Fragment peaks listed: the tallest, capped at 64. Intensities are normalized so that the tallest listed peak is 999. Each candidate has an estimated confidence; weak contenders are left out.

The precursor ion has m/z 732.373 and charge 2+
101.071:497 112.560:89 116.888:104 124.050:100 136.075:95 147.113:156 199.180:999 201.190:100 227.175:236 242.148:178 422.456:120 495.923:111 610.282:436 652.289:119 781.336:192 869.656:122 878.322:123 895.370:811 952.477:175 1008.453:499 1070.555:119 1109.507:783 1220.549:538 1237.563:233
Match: ILQTINENDFEK [near certain, 99%]
Mods: none | Backbone bonds with an ion: 7 of 11 | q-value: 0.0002 | Protein match: Antitoxin component YwqK of the YwqJK toxin-antitoxin module (SAMN05444388_10951, A0A1M5RYM3) | Species: Flavobacterium johnsoniae | Stretches of unproven order: N8-E11
Labelled peaks: 101.071 [immonium Q], 147.113 [y1], 199.180 [a2], 227.175 [b2], 242.148 [internal LQ], 610.282 [y10-H2O(2+)], 652.289 [y5], 781.336 [y6], 895.370 [y7], 1008.453 [y8], 1109.507 [y9], 1220.549 [y10-NH3], 1237.563 [y10]

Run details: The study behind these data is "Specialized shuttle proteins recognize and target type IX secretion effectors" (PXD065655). Species: Flavobacterium johnsoniae. The sample: strain: CJ1827 (streptomycin-resistant derivative of ATCC 17061); material: cell lysate; medium: Casitone Yeast Extract (CYE); extract: anti-GFP co-immunoprecipitation after DSSO cross-linking. Digestion of the proteins employed trypsin. Acquisition instrument: Q Exactive Plus. Processing: isotope clusters collapsed and converted to charge 1; other peaks left as measured.